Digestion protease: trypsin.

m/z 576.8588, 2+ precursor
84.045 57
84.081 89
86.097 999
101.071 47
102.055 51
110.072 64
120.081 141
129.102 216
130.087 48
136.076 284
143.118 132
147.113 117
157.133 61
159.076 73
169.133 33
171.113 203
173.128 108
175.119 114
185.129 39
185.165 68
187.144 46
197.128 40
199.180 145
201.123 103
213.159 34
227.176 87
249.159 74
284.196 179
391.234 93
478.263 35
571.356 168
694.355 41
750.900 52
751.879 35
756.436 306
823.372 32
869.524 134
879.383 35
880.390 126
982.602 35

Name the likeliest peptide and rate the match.
AVILGQPVISR
How sure: 0.99
Not ruled out: nothing close

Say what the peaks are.
84.045 is immonium Q-NH3, 86.097 is immonium L/I, 101.071 is immonium Q, 143.118 is a2, 169.133 is int PV-CO, 171.113 is b2, 173.128 is int IS-CO, 175.119 is y1, 185.165 is int VI-CO, 197.128 is int PV, 199.180 is int IL-CO, 201.123 is int IS, 213.159 is int VI, 227.176 is int IL, 284.196 is b3, 571.356 is y5, 756.436 is y7, 869.524 is y8, 982.602 is y9

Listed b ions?
b2 and b3.

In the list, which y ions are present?
y1, y5, y7, y8 and y9.